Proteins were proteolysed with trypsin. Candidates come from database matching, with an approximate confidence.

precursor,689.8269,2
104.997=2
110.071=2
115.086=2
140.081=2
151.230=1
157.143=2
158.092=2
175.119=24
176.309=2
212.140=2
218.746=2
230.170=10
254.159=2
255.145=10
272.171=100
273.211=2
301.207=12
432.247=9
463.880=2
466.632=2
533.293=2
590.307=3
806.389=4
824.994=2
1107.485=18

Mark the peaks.
y2 at 272.171; y1 at 175.119; b9 at 1107.485; b1 at 301.207; y2-NH3 at 255.145; tag ion at 230.170; b2 at 432.247; b6 at 806.389; a1 at 273.211; b3 at 533.293; y1-NH3 at 158.092; y2-H2O at 254.159

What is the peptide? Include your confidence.
[TMT6plex]-AMTGSEEGDPR
Match confidence: confident
Close rivals: none

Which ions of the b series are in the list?
b1, b2, b3, b6 and b9.

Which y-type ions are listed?
y1 and y2.

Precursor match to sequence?
From the calculated m/z, 689.8271, an error of -0.4 ppm follows.